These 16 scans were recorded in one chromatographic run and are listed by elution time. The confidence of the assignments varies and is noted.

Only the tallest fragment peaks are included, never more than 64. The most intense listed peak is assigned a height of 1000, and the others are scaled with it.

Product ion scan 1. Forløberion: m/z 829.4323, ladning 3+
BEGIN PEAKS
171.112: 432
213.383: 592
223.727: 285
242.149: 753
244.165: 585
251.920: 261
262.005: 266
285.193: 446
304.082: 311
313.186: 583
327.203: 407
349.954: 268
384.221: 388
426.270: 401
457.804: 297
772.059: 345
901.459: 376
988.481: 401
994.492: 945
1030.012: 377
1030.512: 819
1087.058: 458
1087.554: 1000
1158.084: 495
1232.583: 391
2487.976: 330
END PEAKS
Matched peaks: 171.112 b2; 242.149 b3; 244.165 y2; 285.193 a4; 313.186 b4; 327.203 int. AAAI; 426.270 b5; 772.059 y22^3+; 901.459 y8; 994.492 y18^2+; 1030.012 y19^2+; 1030.512 y19^2+ iso1
Top hit: VAAAIAPAKTETKEDSPSSEEKPK with an M+2 precursor (high, 90%)

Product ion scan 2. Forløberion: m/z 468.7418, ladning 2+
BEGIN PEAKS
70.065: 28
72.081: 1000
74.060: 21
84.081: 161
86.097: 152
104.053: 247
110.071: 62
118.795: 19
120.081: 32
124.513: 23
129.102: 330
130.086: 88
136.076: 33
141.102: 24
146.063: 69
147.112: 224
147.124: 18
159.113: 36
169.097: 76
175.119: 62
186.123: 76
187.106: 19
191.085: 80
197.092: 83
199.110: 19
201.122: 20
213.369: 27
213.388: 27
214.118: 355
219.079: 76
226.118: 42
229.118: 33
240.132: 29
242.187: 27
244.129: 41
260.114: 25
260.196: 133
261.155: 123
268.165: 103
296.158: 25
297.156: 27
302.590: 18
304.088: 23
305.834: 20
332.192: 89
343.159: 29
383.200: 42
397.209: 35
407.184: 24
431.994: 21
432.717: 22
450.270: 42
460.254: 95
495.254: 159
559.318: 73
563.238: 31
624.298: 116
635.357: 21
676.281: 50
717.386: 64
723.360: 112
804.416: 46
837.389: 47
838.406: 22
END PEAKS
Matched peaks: 72.081 imm. V; 84.081 imm. K-17; 129.102 y1-18; 130.086 y1-17; 136.076 imm. Y; 147.112 y1; 186.123 a2; 197.092 b2-17; 201.122 int. VE-28; 214.118 b2; 229.118 int. VE; 244.129 y2-17; 261.155 y2; 296.158 b3-17; 332.192 y3; 343.159 int. NVE; 495.254 y4; 624.298 y5; 723.360 y6
Top hit: VNVEYANK (very high, 99%)

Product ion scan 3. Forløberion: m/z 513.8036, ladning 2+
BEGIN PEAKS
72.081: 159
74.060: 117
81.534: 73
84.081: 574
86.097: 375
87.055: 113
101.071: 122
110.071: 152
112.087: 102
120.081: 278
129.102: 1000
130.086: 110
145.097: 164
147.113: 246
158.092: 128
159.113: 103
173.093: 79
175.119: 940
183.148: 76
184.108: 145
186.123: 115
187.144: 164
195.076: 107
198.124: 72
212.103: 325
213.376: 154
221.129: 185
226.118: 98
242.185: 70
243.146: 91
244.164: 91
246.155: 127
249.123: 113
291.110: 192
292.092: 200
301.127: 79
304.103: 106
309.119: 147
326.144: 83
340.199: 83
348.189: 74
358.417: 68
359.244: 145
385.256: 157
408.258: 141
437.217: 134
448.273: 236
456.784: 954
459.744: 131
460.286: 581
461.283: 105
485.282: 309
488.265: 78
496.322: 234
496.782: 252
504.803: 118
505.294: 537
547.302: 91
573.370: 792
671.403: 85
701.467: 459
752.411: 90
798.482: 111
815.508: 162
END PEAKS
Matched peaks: 74.060 imm. T; 84.081 imm. K-17; 86.097 imm. L/I; 87.055 a1; 112.087 imm. R-17; 158.092 y1-17; 175.119 y1; 184.108 a2; 195.076 b2-17; 212.103 b2; 242.185 int. KL; 243.146 int. NK; 246.155 y2; 309.119 b3-17; 326.144 b3; 340.199 int. PNK; 359.244 y3; 408.258 y7^2+; 437.217 b4-17; 448.273 y8-17^2+; 456.784 y8^2+; 460.286 y4; 504.803 precursor-18^2+; 505.294 precursor-17^2+; 573.370 y5; 701.467 y6; 798.482 y7-17; 815.508 y7
Top hit: NPNKLTIAR (very high, 99%)

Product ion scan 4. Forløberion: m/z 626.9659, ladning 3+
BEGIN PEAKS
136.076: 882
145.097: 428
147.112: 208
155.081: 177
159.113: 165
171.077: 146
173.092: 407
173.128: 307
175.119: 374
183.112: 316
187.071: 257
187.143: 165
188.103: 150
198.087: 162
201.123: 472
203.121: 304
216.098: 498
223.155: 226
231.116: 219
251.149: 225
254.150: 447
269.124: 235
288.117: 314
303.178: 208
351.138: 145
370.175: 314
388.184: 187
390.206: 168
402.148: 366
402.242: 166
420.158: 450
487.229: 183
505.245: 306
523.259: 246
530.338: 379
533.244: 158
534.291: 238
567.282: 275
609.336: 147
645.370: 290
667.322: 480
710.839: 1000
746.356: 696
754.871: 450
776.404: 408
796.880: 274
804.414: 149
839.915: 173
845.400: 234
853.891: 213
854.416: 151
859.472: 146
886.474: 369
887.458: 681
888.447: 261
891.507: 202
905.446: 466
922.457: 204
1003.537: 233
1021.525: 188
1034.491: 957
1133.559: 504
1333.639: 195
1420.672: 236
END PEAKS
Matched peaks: 145.097 a2; 155.081 b2-18; 173.092 b2; 175.119 y1; 188.103 int. TN-28; 198.087 int. TN-18; 216.098 int. TN; 269.124 b3-18; 288.117 int. SGE[Methyl]; 303.178 y2; 370.175 b4-18; 388.184 b4; 402.242 y3; 530.338 y4; 567.282 y9^2+; 645.370 y5; 667.322 y11^2+; 710.839 y12^2+; 746.356 y13^2+; 776.404 y6; 796.880 y14^2+; 845.400 b9; 853.891 y15^2+; 905.446 y7; 1034.491 y8; 1133.559 y9; 1333.639 y11; 1420.672 y12
Top hit: ATNTASGE[Methyl]VEEMDKVQR (high, 90%)

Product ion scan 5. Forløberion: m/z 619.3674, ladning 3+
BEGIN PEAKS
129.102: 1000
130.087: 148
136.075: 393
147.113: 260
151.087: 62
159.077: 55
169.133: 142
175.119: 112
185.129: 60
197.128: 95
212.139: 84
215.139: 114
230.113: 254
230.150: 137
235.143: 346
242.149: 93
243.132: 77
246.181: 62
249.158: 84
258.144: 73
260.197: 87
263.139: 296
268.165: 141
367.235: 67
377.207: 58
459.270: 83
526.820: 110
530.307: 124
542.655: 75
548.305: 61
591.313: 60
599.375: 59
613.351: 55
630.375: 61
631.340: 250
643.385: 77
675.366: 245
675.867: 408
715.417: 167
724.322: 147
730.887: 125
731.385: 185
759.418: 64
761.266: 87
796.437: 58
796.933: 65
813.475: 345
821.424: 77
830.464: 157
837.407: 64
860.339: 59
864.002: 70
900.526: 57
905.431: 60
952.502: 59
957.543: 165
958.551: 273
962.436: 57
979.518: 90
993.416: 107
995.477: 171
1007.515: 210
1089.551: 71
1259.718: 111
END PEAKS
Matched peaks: 129.102 y1-18; 130.087 y1-17; 147.113 y1; 212.139 b2-18; 230.150 b2; 249.158 b5^2+; 258.144 int. AVS; 260.197 y2; 268.165 int. PVA; 367.235 int. PVAV; 542.655 y15^3+; 613.351 b12^2+; 630.375 y5; 715.417 y13^2+; 759.418 y6; 813.475 y15^2+; 830.464 y7; 864.002 y16^2+; 958.551 y8; 1259.718 y11
Top hit: KTPVAVSTIKAEEIQLK with an M+1 precursor (very high, 99%)

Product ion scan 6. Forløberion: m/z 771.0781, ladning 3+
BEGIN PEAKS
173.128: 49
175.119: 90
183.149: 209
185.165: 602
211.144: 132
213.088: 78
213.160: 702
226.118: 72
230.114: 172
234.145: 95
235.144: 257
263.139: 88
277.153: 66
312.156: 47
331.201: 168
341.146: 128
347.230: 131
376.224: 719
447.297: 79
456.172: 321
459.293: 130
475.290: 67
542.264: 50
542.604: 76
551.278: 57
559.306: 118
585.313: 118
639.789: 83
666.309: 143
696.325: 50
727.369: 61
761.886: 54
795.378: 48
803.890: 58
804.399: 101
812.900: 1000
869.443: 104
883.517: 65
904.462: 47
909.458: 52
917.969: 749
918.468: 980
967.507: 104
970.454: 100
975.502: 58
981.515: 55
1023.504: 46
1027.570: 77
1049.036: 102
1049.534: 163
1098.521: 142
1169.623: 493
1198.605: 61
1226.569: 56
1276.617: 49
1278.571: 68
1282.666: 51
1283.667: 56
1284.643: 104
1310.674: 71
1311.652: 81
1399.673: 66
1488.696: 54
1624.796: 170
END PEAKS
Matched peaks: 183.149 int. PL-28; 185.165 a2; 211.144 int. PL; 213.088 int. DP; 213.160 b2; 226.118 int. PQ; 230.114 int. TQ; 234.145 y2; 235.144 int. YV-28; 263.139 int. YV; 277.153 int. IY; 341.146 int. PQD; 347.230 y3; 376.224 b3; 447.297 a4; 456.172 int. PQDD; 475.290 b4; 551.278 int. PLPQD; 559.306 y5; 585.313 y10^2+; 666.309 int. PLPQDD; 803.890 y14-18^2+; 804.399 y14-17^2+; 812.900 y14^2+; 869.443 y15^2+; 909.458 y16-17^2+; 917.969 y16^2+; 918.468 y16^2+ iso1; 967.507 y17^2+; 1049.036 y18^2+; 1049.534 y18^2+ iso1; 1169.623 y10; 1284.643 y11; 1399.673 y12; 1624.796 y14
Top hit: VIYVPLPQDDPTQRQPDISK with an M+2 precursor (very high, 99%)

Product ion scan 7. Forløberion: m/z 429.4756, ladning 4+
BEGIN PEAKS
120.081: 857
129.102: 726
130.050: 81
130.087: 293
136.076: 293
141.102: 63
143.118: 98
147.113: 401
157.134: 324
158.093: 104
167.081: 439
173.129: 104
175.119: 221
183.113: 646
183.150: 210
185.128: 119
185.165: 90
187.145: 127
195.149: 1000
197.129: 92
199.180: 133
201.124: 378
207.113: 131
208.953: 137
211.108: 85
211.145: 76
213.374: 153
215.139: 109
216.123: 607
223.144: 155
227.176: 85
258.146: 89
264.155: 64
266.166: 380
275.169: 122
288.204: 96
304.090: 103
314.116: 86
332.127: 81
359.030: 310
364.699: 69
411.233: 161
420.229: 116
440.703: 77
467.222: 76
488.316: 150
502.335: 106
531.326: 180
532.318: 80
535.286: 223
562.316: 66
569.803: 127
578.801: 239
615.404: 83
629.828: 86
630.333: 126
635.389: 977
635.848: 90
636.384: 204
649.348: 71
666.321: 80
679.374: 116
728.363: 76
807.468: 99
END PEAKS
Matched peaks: 120.081 imm. F; 129.102 y1-18; 130.087 y1-17; 147.113 y1; 258.146 y2-17; 275.169 y2; 314.116 b3-18; 332.127 b3; 535.286 y8^2+; 569.803 y9-18^2+; 578.801 y9^2+; 679.374 y5; 807.468 y6
Top hit: EMALLSFDKFKEQK with an M+1 precursor (very high, 99%)

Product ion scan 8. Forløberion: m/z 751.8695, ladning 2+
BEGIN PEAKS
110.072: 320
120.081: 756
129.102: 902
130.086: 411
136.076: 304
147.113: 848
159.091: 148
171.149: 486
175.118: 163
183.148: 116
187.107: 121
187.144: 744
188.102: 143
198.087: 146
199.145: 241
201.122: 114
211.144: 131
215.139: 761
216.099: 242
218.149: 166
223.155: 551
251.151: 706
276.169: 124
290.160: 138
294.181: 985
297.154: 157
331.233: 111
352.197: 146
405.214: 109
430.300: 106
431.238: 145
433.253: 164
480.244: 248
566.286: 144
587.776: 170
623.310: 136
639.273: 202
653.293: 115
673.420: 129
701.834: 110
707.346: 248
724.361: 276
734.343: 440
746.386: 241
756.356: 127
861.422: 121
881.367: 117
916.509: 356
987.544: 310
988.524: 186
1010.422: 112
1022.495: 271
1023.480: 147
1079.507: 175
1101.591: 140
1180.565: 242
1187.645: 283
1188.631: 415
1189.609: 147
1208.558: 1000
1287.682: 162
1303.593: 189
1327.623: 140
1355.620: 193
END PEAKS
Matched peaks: 120.081 imm. F; 129.102 y1-18; 130.086 y1-17; 147.113 y1; 171.149 a2; 199.145 b2; 276.169 y2-18; 294.181 y2; 405.214 y3-18; 480.244 y4; 587.776 y9^2+; 701.834 y11^2+; 746.386 b6; 756.356 y6; 1022.495 b8; 1079.507 b9; 1180.565 a10; 1208.558 b10; 1303.593 y10; 1327.623 a11; 1355.620 b11
Top hit: VVEFRDFEGEFK with an M+1 precursor (very high, 99%)

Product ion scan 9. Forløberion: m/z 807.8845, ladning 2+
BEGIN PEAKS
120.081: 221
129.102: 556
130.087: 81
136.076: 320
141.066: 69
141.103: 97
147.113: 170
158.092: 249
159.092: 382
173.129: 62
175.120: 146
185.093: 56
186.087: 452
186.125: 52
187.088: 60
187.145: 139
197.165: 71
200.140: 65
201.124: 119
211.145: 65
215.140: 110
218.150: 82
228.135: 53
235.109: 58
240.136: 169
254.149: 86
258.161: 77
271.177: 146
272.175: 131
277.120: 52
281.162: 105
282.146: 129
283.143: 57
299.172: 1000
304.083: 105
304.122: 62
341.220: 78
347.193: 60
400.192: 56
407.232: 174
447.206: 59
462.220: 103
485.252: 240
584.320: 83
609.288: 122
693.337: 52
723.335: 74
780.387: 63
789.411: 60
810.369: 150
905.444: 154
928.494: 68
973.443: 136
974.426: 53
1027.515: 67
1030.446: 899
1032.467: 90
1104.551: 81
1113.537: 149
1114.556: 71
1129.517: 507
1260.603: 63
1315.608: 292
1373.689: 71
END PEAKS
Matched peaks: 120.081 imm. F; 129.102 y1-18; 130.087 y1-17; 136.076 imm. Y; 147.113 y1; 158.092 a2; 159.092 imm. W; 186.087 b2; 187.088 b2 iso1; 200.140 y2-18; 201.124 y2-17; 218.150 y2; 271.177 a3; 281.162 b3-18; 282.146 b3-17; 299.172 b3; 347.193 y3; 462.220 y4; 485.252 b4; 584.320 b5; 609.288 y5; 723.335 y6; 810.369 y7; 1030.446 y9; 1129.517 y10; 1315.608 y11
Top hit: NALWVGYSNFDEAK with an M+1 precursor (very high, 99%)

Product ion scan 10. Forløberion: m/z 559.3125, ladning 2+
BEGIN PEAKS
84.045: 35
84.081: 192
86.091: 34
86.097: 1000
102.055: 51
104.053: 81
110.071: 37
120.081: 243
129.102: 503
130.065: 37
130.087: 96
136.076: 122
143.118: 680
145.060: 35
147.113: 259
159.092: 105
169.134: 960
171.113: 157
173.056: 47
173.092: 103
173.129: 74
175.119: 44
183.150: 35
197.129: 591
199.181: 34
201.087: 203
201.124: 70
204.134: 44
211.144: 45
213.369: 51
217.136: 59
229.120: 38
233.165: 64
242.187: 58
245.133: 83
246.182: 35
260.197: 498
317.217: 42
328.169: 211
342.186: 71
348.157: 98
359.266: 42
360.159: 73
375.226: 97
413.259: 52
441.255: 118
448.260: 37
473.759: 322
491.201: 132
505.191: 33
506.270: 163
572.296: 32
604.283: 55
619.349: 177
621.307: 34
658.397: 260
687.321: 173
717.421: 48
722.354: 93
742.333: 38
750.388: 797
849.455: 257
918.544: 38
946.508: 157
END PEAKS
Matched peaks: 84.081 imm. K-17; 86.097 imm. L/I; 104.053 imm. M; 129.102 y1-18; 130.087 y1-17; 143.118 a2; 147.113 y1; 169.134 int. PV-28; 171.113 b2; 183.150 int. IP-28; 197.129 int. PV; 201.124 int. DL-28; 211.144 int. IP; 217.136 int. ML-28; 229.120 int. DL; 242.187 y2-18; 245.133 int. ML; 260.197 y2; 328.169 int. PVM; 360.159 int. LMD; 375.226 y3; 441.255 int. IPVM; 473.759 y8^2+; 491.201 int. MLMD; 506.270 y4; 572.296 int. PVMLM; 619.349 y5; 687.321 int. PVMLMD; 750.388 y6; 849.455 y7; 946.508 y8
Top hit: GIPVMLMDLK with an M+1 precursor (very high, 99%)

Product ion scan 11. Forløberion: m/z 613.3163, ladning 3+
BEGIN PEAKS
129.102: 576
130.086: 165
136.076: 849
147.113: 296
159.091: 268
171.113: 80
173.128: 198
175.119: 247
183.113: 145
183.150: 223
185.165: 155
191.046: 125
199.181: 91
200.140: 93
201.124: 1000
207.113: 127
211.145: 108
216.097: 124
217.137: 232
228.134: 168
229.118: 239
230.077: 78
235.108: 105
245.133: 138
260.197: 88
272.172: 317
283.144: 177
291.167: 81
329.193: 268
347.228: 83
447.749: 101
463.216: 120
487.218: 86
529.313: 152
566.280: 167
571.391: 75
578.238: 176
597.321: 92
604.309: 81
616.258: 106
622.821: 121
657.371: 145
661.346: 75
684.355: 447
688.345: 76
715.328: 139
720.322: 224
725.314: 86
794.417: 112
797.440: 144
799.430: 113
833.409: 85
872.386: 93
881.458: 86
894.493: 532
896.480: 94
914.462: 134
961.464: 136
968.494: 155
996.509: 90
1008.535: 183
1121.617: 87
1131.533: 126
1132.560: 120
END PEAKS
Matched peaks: 129.102 y1-18; 130.086 y1-17; 136.076 imm. Y; 147.113 y1; 201.124 a2; 229.118 b2; 260.197 y2; 347.228 y3; 447.749 y8^2+; 597.321 y5; 616.258 b6; 684.355 y6; 715.328 b7; 797.440 y7; 894.493 y8; 1008.535 y9; 1121.617 y10
Top hit: DLGDSQVLNPISSYSIK with an M+2 precursor (very high, 99%)

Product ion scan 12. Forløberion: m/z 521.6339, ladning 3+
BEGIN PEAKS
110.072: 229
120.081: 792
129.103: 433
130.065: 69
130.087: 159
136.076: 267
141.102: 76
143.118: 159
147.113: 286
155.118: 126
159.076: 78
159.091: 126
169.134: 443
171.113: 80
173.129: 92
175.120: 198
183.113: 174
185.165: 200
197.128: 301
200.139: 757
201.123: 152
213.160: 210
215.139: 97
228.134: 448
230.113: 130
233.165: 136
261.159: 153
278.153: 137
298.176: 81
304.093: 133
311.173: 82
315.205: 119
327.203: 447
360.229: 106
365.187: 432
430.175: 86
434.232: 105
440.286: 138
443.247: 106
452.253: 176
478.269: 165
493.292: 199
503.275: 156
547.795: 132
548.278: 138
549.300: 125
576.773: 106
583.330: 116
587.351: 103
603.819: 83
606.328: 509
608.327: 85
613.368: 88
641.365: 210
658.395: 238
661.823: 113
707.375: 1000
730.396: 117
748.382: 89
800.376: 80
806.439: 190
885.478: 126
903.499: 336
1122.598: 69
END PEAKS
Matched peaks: 120.081 imm. F; 129.103 y1-18; 130.087 y1-17; 147.113 y1; 159.076 int. TG; 169.134 int. PV-28; 173.129 int. VT-28; 183.113 int. VT-18; 185.165 int. LV-28; 197.128 int. PV; 200.139 a2; 201.123 int. VT; 213.160 int. LV; 228.134 b2; 230.113 int. TGA; 233.165 int. LF-28; 261.159 int. LF; 278.153 y2; 298.176 int. PVT; 327.203 b3; 360.229 int. VLF; 365.187 y3; 440.286 b4; 443.247 y9-18^2+; 452.253 y9^2+; 478.269 y4; 549.300 y5; 587.351 b5; 606.328 y6; 641.365 b6-17; 658.395 b6; 707.375 y7; 806.439 y8; 885.478 y9-18; 903.499 y9
Top hit: NLVLFAPVTGAISMK with an M+2 precursor (very high, 99%)

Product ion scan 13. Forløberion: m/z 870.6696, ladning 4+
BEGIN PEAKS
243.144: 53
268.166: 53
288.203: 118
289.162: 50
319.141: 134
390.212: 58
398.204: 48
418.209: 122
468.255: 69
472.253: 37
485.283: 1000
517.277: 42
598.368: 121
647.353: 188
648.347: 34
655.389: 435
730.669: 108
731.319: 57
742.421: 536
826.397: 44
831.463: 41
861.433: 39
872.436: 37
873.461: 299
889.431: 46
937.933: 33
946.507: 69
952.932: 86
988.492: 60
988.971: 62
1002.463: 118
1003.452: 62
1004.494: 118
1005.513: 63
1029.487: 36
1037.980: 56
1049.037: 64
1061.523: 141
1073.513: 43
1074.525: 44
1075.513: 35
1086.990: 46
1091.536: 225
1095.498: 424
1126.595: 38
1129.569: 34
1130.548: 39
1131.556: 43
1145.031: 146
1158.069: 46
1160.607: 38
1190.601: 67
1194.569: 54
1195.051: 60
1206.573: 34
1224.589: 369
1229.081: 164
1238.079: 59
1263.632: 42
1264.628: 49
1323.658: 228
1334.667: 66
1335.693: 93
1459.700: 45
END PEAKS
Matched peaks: 243.144 y4^2+; 268.166 int. GIP; 289.162 y2; 468.255 y4-17; 485.283 y4; 598.368 y5; 655.389 y6; 730.669 b19^3+; 742.421 y7; 826.397 y23^3+; 873.461 y8; 952.932 b16^2+; 1002.463 b8; 1004.494 y9; 1037.980 b18^2+; 1073.513 y10-18; 1074.525 y10-18 iso1; 1086.990 b19-17^2+; 1091.536 y10; 1095.498 b19^2+; 1130.548 b9; 1131.556 b9 iso1; 1145.031 b20^2+; 1190.601 y11; 1194.569 b21^2+; 1229.081 b22-18^2+; 1238.079 b22^2+; 1459.700 b12
Top hit: WEDESKLNKETVSEDNVADVVSMMSGIPVNR with an M+1 precursor (high, 85%); WEDDSKLNKETVSEENVADVVSMMSGIPVNR with an M+1 precursor (very low, 10%)

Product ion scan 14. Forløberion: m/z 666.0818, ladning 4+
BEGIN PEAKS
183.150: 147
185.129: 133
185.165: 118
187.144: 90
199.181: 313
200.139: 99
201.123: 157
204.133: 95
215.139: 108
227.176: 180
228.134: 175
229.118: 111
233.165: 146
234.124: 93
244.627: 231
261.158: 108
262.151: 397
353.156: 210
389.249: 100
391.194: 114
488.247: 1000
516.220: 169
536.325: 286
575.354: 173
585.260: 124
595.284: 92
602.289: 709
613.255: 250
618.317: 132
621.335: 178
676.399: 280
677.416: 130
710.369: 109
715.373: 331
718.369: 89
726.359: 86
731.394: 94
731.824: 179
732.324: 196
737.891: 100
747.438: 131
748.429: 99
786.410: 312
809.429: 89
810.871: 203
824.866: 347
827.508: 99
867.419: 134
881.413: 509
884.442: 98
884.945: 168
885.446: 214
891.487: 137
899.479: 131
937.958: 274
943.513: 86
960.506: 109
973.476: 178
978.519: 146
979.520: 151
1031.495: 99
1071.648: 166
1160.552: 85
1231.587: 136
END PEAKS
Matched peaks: 185.129 int. LA; 199.181 int. LL-28; 200.139 int. LN-28; 201.123 int. DL-28; 227.176 int. LL; 228.134 int. LN; 229.118 int. DL; 244.627 y4^2+; 262.151 y2; 353.156 b3; 391.194 y3; 488.247 y4; 516.220 b4; 585.260 y5-17; 602.289 y5; 715.373 y6; 731.824 b11^2+; 732.324 b11^2+ iso1; 786.410 y7; 824.866 b12^2+; 881.413 b13^2+; 937.958 b14^2+; 973.476 b15^2+
Top hit: TNHYWFDLNRDWLLAINPESR with an M+1 precursor (very high, 99%)

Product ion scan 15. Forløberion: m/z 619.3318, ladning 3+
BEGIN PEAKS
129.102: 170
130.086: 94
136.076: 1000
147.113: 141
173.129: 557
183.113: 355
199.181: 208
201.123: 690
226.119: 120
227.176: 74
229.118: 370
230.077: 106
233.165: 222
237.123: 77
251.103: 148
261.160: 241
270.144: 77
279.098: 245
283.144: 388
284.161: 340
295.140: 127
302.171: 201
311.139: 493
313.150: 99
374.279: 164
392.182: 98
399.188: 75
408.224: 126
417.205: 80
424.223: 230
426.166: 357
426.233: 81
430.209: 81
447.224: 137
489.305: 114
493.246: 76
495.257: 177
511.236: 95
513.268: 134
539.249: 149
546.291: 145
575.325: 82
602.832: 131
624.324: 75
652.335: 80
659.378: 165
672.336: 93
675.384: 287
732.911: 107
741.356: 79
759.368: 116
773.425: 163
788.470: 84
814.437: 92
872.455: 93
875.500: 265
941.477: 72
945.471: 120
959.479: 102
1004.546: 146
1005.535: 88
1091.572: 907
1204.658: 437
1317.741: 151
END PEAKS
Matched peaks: no ion series assigned
Top hit: unassigned

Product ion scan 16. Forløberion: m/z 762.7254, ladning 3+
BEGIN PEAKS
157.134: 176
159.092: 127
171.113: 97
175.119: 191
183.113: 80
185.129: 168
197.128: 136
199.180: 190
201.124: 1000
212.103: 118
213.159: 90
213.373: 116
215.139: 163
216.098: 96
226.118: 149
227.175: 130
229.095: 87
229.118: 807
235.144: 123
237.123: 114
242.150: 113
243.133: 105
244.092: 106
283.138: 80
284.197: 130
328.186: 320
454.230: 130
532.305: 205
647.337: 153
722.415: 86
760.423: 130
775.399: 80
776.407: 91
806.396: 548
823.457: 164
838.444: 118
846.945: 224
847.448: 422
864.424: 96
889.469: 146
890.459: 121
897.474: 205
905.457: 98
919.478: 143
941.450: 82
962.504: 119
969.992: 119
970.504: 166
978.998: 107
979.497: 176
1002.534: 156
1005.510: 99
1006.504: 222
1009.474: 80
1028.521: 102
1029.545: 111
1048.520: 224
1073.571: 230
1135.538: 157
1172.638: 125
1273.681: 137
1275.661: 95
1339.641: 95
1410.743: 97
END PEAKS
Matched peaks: 159.092 imm. W; 171.113 b2; 175.119 y1; 806.396 y6; 919.478 y7; 1048.520 y8
Top hit: GIETQLYFTAIELPNFSWR with an M+1 precursor (high, 85%)

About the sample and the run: Organism of origin: Maribacter sp. MAR_2009_72. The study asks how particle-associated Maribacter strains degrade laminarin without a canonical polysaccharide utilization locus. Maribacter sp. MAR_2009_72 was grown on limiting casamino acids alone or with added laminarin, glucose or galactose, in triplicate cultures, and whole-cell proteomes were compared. Recorded for this sample: strain: MAR_2009_72 (DSM 29384); material: cells; medium: HaHa_100V with 0.3 g/L casamino acids; treatment: galactose; dose: 2 g/L; time: harvest at OD600 0.25. Digestion: trypsin. Note that the data were acquired on Q Exactive HF with HCD fragmentation.